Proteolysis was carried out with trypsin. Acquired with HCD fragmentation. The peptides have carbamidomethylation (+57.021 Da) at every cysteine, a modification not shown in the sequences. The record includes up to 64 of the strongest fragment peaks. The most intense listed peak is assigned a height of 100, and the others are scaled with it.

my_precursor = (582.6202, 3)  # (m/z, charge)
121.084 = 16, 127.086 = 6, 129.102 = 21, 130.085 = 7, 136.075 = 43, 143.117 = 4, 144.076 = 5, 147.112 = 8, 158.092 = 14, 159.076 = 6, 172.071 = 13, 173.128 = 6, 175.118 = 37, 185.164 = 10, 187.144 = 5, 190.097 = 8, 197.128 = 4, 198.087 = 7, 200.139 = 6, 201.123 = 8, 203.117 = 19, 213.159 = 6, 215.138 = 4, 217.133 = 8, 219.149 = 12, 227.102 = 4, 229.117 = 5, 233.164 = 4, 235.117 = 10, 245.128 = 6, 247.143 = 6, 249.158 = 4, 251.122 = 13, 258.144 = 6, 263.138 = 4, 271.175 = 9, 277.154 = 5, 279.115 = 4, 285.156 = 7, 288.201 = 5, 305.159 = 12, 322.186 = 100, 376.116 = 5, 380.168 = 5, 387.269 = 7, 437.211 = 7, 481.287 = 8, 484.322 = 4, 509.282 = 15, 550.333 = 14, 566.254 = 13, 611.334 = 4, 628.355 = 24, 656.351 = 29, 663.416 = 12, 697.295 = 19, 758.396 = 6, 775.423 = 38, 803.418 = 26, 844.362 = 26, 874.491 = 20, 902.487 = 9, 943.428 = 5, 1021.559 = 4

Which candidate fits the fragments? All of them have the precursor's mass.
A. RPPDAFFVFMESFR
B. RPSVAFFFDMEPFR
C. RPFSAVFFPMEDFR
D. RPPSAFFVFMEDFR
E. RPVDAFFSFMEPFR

(D)

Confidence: 0.99
Assigned peaks:
- 175.118: y1
- 322.186: y2
- 437.211: y3
- 566.254: y4
- 697.295: y5
- 844.362: y6
- 943.428: y7
- 509.282: b5
- 656.351: b6
- 803.418: b7
- 902.487: b8
- 158.092: y1-NH3
- 305.159: y2-NH3
- 481.287: a5
- 628.355: a6
- 775.423: a7
- 874.491: a8
- 376.116: internal-MED